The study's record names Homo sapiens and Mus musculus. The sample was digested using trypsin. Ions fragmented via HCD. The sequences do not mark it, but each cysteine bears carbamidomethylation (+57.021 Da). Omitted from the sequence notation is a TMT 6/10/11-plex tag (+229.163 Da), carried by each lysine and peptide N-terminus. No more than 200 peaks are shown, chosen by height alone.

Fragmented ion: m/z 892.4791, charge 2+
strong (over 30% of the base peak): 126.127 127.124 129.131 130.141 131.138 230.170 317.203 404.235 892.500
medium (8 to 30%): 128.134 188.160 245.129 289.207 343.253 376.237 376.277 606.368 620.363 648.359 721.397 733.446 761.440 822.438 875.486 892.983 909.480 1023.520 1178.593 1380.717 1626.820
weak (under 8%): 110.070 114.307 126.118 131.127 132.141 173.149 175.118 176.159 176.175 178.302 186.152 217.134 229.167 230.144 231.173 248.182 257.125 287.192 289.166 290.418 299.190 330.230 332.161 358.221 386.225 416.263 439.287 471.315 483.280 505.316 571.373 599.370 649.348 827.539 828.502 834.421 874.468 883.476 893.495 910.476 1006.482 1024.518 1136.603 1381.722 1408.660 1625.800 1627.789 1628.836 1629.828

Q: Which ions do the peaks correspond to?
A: 230.17: cleaved tag, 130.14: reporter, 127.12: reporter, 131.14: reporter, 126.13: reporter, 129.13: reporter, 404.24: b2+, 317.20: b1+, 606.37: y3+, 648.36: b4+, 620.36: a4+, 376.28: y1+, 1023.52: y7+, 376.24: a2+, 128.13: reporter, 289.21: a1+, 733.45: a5+, 1178.59: b9+, 761.44: b5+, 1380.72: y10+, 822.44: y5+, 721.40: y4+, 875.49: b6+, 909.48: y6+, 245.13: internal-PF, 1136.60: y8+, 505.32: y2+, 386.23: b2-H2O+, 217.13: internal-PF-CO, 883.48: precursor-H2O++, 126.12: reporter, 332.16: internal-SPF, 1024.52: y7+ iso1, 231.17: cleaved tag iso1, 910.48: y6+ iso1, 1006.48: y7-NH3+, 1381.72: y10+ iso1, 483.28: b3-H2O+, 132.14: reporter iso1

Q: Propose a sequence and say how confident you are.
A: SSPFINSTDTEK - very high